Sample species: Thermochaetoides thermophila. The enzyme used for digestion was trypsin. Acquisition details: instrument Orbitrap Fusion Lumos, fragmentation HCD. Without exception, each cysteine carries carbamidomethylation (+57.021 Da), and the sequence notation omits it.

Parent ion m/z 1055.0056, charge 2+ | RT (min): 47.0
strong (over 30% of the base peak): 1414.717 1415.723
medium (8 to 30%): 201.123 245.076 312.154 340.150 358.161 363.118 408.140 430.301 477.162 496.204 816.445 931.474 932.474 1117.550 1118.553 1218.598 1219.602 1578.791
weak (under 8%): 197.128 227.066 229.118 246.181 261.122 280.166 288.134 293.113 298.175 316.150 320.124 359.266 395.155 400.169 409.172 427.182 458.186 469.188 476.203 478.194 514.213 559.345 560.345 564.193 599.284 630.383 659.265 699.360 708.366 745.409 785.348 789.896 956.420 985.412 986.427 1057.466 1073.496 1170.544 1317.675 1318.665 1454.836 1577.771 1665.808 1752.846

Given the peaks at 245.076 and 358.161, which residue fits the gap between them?
The gap is 113.085, which matches leucine or isoleucine (L/I), residue mass 113.084.

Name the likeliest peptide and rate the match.
#1 EDLSSYPVTWDADAEALVK: high

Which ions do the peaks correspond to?
227.066 = b2-H2O, 245.076 = b2, 246.181 = y2, 280.166 = internal-PVT-H2O, 298.175 = internal-PVT, 316.150 = internal-DLS, 340.150 = b3-H2O, 358.161 = b3, 359.266 = y3, 427.182 = b4-H2O, 430.301 = y4, 514.213 = b5-H2O, 559.345 = y5, 599.284 = internal-PVTWD, 630.383 = y6, 745.409 = y7, 816.445 = y8, 931.474 = y9, 932.474 = y9 isotope, 1117.550 = y10, 1118.553 = y10 isotope, 1218.598 = y11, 1219.602 = y11 isotope, 1317.675 = y12, 1414.717 = y13, 1577.771 = y14

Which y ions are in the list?
y2, y3, y4, y5, y6, y7, y8, y9, y10, y11, y12, y13 and y14.